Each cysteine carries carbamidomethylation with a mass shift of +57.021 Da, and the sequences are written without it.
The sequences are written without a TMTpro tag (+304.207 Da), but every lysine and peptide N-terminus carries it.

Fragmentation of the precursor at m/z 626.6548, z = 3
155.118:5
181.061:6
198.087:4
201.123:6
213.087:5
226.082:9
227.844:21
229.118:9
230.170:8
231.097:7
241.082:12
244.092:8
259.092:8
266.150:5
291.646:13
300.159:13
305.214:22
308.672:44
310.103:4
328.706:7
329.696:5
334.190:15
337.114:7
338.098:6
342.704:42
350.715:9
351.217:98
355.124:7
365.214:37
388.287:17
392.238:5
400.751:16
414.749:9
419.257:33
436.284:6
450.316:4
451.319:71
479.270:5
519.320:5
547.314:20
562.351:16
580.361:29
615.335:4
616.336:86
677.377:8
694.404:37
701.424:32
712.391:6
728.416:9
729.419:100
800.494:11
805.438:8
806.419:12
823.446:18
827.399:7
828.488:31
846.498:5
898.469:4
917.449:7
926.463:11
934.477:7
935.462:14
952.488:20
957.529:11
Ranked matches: {"NQS(ph)LVEENEK": 0.99}
PTMs: phosphorylation on S3
Matched intensity: 56%
Bond coverage: 8 of 9
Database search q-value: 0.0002
Residues whose order the peaks leave open: S3-L4
Ions assigned:
155.118:5 [?]
181.061:6 [?]
198.087:4 [?]
201.123:6 [internal-VE-CO]
213.087:5 [?]
226.082:9 [internal-EN-H2O]
227.844:21 [?]
229.118:9 [internal-VE]
230.170:8 [?]
231.097:7 [internal-EE-CO]
241.082:12 [internal-EE-H2O]
244.092:8 [internal-EN]
259.092:8 [internal-EE]
266.150:5 [?]
291.646:13 [?]
300.159:13 [?]
305.214:22 [cleaved tag]
308.672:44 [?]
310.103:4 [?]
328.706:7 [?]
329.696:5 [?]
334.190:15 [?]
337.114:7 [?]
338.098:6 [?]
342.704:42 [?]
350.715:9 [?]
351.217:98 [?]
355.124:7 [?]
365.214:37 [?]
388.287:17 [?]
392.238:5 [?]
400.751:16 [?]
414.749:9 [?]
419.257:33 [b1]
436.284:6 [?]
450.316:4 [?]
451.319:71 [y1]
479.270:5 [?]
519.320:5 [a2]
547.314:20 [b2]
562.351:16 [y2-H2O]
580.361:29 [y2]
615.335:4 [?]
616.336:86 [b3-H3PO4]
677.377:8 [y3-NH3]
694.404:37 [y3]
701.424:32 [?]
712.391:6 [?]
728.416:9 [?]
729.419:100 [b4-H3PO4]
800.494:11 [?]
805.438:8 [y4-H2O]
806.419:12 [y4-NH3]
823.446:18 [y4]
827.399:7 [b4]
828.488:31 [b5-H3PO4]
846.498:5 [?]
898.469:4 [a5]
917.449:7 [?]
926.463:11 [b5]
934.477:7 [y5-H2O]
935.462:14 [y5-NH3]
952.488:20 [y5]
957.529:11 [b6-H3PO4]

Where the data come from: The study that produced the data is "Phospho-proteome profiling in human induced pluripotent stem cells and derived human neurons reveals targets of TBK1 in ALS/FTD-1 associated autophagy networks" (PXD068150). The analysed material came from Homo sapiens. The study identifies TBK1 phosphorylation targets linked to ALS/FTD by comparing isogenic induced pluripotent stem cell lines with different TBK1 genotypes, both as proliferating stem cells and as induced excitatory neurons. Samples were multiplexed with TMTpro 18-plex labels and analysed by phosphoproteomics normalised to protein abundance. Sample details: method: TMTpro 18-plex, Orbitrap HCD MS2. Proteolysis was carried out with trypsin. The fragmentation method was HCD.